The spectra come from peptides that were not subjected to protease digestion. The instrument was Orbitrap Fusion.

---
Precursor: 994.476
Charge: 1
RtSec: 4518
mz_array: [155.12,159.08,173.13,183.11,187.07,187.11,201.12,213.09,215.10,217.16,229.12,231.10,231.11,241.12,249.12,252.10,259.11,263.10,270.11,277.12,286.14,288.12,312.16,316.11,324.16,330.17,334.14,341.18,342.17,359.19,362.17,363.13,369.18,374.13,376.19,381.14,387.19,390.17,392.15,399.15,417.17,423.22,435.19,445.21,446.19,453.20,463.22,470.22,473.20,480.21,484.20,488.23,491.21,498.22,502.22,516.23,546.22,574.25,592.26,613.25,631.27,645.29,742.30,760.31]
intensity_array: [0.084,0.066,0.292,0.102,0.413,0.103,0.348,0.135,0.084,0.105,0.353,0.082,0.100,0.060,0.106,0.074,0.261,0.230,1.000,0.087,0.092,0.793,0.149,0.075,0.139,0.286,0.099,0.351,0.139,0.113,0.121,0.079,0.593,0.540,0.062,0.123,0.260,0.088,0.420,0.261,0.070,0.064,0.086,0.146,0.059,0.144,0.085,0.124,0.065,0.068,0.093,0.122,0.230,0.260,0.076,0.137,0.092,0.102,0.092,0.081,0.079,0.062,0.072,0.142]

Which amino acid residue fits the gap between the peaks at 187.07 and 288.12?
The residue matching the gap of 101.05 is threonine (T), residue mass 101.05.

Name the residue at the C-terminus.
Valine (V)

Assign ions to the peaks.
159.08 a2
187.07 b2
217.16 y2
288.12 b3
312.16 internal ETV-H2O
330.17 internal ETV
359.19 a4
362.17 internal FDV
369.18 b4-H2O
374.13 internal EFD-H2O
376.19 internal VEF
387.19 b4
392.15 internal EFD
488.23 a5
491.21 internal VEFD
498.22 b5-H2O
516.23 b5
645.29 b6-H2O
760.31 b7-H2O

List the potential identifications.
* GETVEFDVV (very high, 99%)

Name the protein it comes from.
Y-box-binding protein 1 (YBX1, P67809), residues 106 to 114 (other genes whose proteins hold it: 2).